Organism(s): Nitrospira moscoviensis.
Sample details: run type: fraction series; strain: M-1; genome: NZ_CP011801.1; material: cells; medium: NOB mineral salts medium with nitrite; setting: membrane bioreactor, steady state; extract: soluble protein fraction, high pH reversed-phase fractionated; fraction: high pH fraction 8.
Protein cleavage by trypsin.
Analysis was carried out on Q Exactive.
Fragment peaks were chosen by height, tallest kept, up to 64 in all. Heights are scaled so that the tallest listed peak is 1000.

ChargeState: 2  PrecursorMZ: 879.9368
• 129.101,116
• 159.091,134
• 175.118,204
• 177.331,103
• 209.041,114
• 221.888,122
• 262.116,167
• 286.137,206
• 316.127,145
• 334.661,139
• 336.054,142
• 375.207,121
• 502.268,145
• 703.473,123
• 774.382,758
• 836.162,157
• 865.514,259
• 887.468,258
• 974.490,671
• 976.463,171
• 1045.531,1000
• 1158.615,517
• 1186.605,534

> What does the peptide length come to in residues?
It has 16 residues.

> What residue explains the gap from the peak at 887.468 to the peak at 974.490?
The distance between the peaks is 87.022, which fits the residue mass of serine (S), 87.032.

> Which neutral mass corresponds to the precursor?
It comes to 1757.859 Da, via (m/z − 1.00728) × 2.

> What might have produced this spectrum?
VADEWLASIGQSQQAR, confident

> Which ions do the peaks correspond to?
y1 +R 175.118, y4 +QQA 502.268, y7 +GQS 774.382, y8 +I 887.468, y9 +S 974.490, y10 +A 1045.531, y11 +L 1158.615, b3 +VAD 286.137, int EW 316.127, imm(W) 159.091

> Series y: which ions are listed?
y1, y4, y7, y8, y9, y10 and y11.